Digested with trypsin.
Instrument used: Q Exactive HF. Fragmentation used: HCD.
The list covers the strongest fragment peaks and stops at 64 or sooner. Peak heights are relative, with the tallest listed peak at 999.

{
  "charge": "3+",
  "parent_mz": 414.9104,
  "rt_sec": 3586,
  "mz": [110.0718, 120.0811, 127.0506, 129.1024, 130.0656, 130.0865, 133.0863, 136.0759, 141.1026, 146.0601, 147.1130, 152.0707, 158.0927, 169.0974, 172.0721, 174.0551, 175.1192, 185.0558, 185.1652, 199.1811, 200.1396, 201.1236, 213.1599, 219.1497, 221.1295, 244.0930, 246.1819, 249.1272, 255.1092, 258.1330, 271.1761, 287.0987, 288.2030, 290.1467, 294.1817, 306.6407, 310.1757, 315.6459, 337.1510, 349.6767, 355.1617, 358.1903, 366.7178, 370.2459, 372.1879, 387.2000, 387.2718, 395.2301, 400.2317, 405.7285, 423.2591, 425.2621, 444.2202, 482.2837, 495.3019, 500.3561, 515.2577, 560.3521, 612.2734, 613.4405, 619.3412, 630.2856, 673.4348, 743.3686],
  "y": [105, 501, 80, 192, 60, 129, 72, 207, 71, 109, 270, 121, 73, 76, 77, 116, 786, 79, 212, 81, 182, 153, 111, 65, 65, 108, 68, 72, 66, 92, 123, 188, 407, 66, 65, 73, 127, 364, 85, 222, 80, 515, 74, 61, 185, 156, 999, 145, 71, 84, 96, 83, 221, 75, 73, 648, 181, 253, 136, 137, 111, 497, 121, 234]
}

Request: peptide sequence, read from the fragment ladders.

Precursor at m/z 414.9104 and 3+, hence neutral mass 1241.709 Da.

y series from the C-terminal end, starting value H2O + H+ (19.018):
y1 175.1192: +156.1014 = R
y2 288.2030: +113.0838 = L/I
y3 387.2718: +99.0688 = V
y4 500.3561: +113.0843 = L/I
y5 613.4405: +113.0844 = L/I
Step from the final y ion to the whole peptide (MH+): 629.28 = an open gap

Reading the b ions from the N-terminus, with a proton (1.007) as the start:
b? 400.2317: +399.2244 = an open gap
b? 515.2577: +115.0260 = D
b? 630.2856: +115.0279 = D
b? 743.3686: +113.0830 = L/I

Result: [399.2244]DDLLVLR, incomplete where a mass is shown. L stands for leucine or isoleucine, which have the same mass.

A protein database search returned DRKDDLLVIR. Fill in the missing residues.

DRK accounts for the 399.2244 gap (calc. 399.223).
The whole peptide comes to 1241.709 Da, against 1241.709 measured.

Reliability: 0.99
Fragment annotation: 158.0927 y1-NH3, 175.1192 y1, 185.1652 int(LV-CO), 213.1599 int(LV), 249.1272 b4-H2O^2, 255.1092 b2-NH3, 258.1330 b4^2, 271.1761 y2-NH3, 288.2030 y2, 306.6407 b5-H2O^2, 315.6459 b5^2, 370.2459 y3-NH3, 372.1879 b6^2, 387.2718 y3, 400.2317 b3, 500.3561 y4, 515.2577 b4, 612.2734 b5-H2O, 613.4405 y5, 630.2856 b5, 743.3686 b6